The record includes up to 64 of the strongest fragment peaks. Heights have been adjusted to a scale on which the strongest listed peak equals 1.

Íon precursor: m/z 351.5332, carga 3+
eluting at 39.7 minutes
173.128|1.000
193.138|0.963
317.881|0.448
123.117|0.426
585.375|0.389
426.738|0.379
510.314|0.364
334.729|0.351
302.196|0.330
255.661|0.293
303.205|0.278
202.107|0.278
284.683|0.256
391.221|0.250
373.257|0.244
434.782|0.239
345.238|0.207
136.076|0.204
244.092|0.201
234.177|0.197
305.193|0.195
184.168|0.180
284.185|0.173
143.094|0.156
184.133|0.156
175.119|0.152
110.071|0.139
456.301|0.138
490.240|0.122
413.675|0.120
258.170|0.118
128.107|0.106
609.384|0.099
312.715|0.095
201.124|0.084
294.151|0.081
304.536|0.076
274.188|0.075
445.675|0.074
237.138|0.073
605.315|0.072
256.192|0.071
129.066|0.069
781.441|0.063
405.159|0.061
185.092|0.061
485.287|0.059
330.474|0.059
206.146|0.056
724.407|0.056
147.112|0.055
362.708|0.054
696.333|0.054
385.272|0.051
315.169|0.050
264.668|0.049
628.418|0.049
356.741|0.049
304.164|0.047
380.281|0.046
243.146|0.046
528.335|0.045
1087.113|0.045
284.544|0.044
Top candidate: SIAGDVHVVR
Est. probability: 50%
Other possibilities: SLAGDVHVVR - 50%
Mass alone cannot separate the I and L versions.
Marked peaks, taking the likeliest candidate:
173.128|1.000 a_2
193.138|0.963 ?
317.881|0.448 ?
123.117|0.426 ?
585.375|0.389 ?
426.738|0.379 y_8 2+
510.314|0.364 y_4
334.729|0.351 ?
302.196|0.330 ?
255.661|0.293 y_4 2+
303.205|0.278 ?
202.107|0.278 ?
284.683|0.256 ?
391.221|0.250 y_7 2+
373.257|0.244 y_3
434.782|0.239 ?
345.238|0.207 ?
136.076|0.204 ?
244.092|0.201 internal AGD
234.177|0.197 ?
305.193|0.195 y_5 2+
184.168|0.180 ?
284.185|0.173 ?
143.094|0.156 ?
184.133|0.156 ?
175.119|0.152 y_1
110.071|0.139 H immonium
456.301|0.138 ?
490.240|0.122 ?
413.675|0.120 ?
258.170|0.118 ?
128.107|0.106 ?
609.384|0.099 y_5
312.715|0.095 ?
201.124|0.084 b_2
294.151|0.081 ?
304.536|0.076 ?
274.188|0.075 y_2
445.675|0.074 ?
237.138|0.073 ?
605.315|0.072 ?
256.192|0.071 ?
129.066|0.069 ?
781.441|0.063 y_7
405.159|0.061 ?
185.092|0.061 ?
485.287|0.059 ?
330.474|0.059 ?
206.146|0.056 ?
724.407|0.056 y_6
147.112|0.055 ?
362.708|0.054 y_6 2+
696.333|0.054 ?
385.272|0.051 ?
315.169|0.050 ?
264.668|0.049 ?
628.418|0.049 ?
356.741|0.049 ?
304.164|0.047 ?
380.281|0.046 ?
243.146|0.046 ?
528.335|0.045 ?
1087.113|0.045 ?
284.544|0.044 ?

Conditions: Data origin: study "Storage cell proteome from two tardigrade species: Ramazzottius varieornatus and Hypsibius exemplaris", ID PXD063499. Organisms in this study: Ramazzottius varieornatus and Hypsibius exemplaris. Protein cleavage by trypsin. Note that the data were acquired on Orbitrap Exploris 480 with HCD fragmentation.